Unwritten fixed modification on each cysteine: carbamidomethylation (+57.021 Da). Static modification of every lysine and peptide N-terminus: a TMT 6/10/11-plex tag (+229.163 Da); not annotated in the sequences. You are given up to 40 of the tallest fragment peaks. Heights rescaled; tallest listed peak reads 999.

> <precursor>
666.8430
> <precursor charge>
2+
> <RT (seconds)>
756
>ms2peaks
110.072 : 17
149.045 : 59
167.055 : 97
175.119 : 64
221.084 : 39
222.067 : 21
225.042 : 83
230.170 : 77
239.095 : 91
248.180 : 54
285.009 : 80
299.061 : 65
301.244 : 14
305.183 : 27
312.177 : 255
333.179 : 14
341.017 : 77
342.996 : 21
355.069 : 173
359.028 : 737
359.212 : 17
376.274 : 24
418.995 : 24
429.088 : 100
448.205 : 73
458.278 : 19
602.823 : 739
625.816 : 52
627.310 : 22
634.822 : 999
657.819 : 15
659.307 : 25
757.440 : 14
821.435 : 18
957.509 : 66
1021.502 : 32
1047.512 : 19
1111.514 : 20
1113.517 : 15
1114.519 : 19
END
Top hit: EVTM(ox)ISDHR
Estimated probability: 0.90
Chemical formula: C52[13C]4H94N15[15N]O19S
Calculated mass: 1331.6706 Da
Precursor error: +0.6 ppm
Share of listed intensity explained: 13%
Bond coverage: 5 of 8
Neutral mass: 1331.671 Da
Order not fixed by the main ion series: T3-M4, I5-D7
Peak annotations: [(312.177, "y2"), (230.170, "whole tag"), (957.509, "b7-CH4SO"), (175.119, "y1"), (1021.502, "b7"), (627.310, "y5"), (458.278, "b2"), (359.212, "b1"), (110.072, "H immonium")]

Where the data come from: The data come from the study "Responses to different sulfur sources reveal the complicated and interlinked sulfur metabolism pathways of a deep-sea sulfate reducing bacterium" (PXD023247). Sample: Oceanidesulfovibrio marinus. Peptides were produced with trypsin as the protease. MS/MS on Q Exactive Plus, fragmentation by HCD.